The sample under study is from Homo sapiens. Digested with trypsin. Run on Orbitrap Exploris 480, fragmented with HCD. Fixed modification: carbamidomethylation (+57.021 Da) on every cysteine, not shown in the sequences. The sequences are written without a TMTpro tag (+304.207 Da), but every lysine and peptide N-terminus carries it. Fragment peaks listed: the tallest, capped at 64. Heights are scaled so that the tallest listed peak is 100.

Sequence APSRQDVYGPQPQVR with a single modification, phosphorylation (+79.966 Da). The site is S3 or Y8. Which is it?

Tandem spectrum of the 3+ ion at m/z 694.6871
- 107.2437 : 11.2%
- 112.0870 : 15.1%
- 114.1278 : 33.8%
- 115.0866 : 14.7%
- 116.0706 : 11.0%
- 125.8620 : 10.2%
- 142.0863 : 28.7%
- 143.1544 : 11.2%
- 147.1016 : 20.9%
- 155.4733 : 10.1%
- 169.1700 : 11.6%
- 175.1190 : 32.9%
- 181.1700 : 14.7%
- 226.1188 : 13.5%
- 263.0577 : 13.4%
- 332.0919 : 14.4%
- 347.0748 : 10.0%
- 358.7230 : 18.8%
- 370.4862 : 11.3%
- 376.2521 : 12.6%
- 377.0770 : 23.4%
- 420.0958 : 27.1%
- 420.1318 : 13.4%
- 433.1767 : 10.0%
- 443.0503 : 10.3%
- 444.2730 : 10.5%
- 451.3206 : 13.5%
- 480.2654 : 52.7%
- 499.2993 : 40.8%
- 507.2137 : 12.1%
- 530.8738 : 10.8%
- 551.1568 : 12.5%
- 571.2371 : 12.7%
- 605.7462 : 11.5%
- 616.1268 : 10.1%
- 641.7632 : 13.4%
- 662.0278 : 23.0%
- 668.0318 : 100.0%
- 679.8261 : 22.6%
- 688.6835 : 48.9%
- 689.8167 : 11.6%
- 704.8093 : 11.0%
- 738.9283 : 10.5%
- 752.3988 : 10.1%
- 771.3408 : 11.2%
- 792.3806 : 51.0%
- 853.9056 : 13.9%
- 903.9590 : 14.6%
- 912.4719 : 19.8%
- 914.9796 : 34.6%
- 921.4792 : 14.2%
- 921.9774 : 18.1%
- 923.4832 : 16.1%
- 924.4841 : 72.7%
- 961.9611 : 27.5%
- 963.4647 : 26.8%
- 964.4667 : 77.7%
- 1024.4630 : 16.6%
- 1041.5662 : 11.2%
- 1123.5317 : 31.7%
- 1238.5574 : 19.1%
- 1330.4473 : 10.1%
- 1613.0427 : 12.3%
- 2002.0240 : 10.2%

Y8 accounts for b6++ at 480.2654, y9 at 1123.5317 and y10 at 1238.5574, which S3 cannot do. Modification site Y8, peptide APSRQDVY(ph)GPQPQVR.

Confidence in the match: 99%
Fragment matches: 480.2654: b6++; 792.3806: b11++; 688.6835: precursor-H2O+++; 499.2993: y4; 175.1190: y1; 1123.5317: y9; 662.0278: precursor-H3PO4+++; 679.8261: b9++; 1238.5574: y10; 358.7230: b4++; 1024.4630: y8; 112.0870: R-NH3 immonium; 853.9056: y14++; 376.2521: b1; 1041.5662: b7-NH3